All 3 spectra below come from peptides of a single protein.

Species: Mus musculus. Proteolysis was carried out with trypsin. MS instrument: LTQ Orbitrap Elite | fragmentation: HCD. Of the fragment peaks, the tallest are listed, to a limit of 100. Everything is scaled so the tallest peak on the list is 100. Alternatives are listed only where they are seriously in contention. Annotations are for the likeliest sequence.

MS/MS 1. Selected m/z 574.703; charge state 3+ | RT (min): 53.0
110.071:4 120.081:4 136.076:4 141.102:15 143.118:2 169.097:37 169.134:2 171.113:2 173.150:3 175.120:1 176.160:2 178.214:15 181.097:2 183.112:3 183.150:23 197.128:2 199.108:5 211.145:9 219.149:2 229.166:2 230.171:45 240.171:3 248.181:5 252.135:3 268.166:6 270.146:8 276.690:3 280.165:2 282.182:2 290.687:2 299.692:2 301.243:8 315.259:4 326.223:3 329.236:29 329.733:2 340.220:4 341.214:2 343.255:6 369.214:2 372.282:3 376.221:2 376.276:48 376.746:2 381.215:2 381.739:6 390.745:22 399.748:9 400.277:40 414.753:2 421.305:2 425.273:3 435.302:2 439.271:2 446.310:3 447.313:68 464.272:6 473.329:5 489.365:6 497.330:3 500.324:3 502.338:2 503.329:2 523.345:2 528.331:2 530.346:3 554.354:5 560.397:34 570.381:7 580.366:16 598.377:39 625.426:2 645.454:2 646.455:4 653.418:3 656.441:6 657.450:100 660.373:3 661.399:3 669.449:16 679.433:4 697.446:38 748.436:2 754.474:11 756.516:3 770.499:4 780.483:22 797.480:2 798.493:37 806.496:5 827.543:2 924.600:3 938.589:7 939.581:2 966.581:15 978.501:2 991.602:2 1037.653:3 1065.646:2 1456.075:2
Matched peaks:
mz,ion
376.276,y1
447.313,y2
560.397,y3
657.450,y4
756.516,y5
924.600,y7
329.236,b1
400.277,b2
497.330,b3
598.377,b4
697.446,b5
798.493,b6
966.581,b8
1065.646,b9
554.354,y9-17^2
580.366,b4-18
679.433,b5-18
780.483,b6-18
301.243,a1
372.282,a2
570.381,a4
669.449,a5
770.499,a6
938.589,a8
1037.653,a9
141.102,int(AP-28)
143.118,int(AV-28)
169.097,int(AP)
169.134,int(VP-28)
171.113,int(AV)
181.097,int(PT-18)
183.150,int(PL-28)
197.128,int(VP)
199.108,int(PT)
211.145,int(PL)
252.135,int(APT-18)
268.166,int(PAV)
270.146,int(APT)
282.182,int(PLA)
369.214,int(APTV)
230.171,intact tag
Sequence: [+229.1629]-VAPTVTPAVPLAK[+229.1629] (99%)

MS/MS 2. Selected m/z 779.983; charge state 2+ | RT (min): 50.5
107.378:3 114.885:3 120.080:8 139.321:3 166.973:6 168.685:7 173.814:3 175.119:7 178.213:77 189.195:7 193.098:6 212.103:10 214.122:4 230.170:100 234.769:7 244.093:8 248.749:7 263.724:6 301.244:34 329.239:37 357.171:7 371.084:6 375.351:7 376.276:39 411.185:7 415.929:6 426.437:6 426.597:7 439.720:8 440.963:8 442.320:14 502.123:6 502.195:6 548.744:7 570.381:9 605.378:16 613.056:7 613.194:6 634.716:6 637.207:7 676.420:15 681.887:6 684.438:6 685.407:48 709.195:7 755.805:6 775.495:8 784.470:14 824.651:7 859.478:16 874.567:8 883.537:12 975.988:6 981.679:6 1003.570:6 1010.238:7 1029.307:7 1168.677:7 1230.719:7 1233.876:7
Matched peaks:
mz,ion
376.276,y1
605.378,y3
676.420,y4
775.495,y5
874.567,y6
1230.719,y9
329.239,b1
442.320,b2
570.381,b3
685.407,b4
784.470,b5
883.537,b6
301.244,a1
230.170,intact tag
Sequence: [+229.1629]-VLQDVVATQK[+229.1629] (99%)

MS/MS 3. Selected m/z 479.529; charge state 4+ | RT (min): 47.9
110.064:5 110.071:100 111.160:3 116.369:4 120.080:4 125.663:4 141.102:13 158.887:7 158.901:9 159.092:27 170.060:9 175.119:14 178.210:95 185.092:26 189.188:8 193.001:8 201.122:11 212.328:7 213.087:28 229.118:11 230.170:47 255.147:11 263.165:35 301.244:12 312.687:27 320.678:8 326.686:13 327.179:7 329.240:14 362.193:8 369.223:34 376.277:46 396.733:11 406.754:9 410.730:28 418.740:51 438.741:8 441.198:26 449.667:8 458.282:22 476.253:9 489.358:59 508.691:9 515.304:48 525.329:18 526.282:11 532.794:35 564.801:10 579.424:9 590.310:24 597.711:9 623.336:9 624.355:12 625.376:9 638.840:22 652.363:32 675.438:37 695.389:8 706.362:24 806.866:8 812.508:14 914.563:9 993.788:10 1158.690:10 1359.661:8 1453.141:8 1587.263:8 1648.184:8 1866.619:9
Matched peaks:
mz,ion
376.277,y1
489.358,y2
675.438,y3
812.508,y4
406.754,y4^2
329.240,b1
458.282,b2
515.304,b3
652.363,b4
326.686,b4^2
410.730,b6^2
476.253,b11^3
301.244,a1
110.071,imm. H
159.092,imm. W
230.170,intact tag
Sequence: [+229.1629]-VEGHPAPSVHWLK[+229.1629] (99%)

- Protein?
  Obscurin (Obscn, A2AAJ9).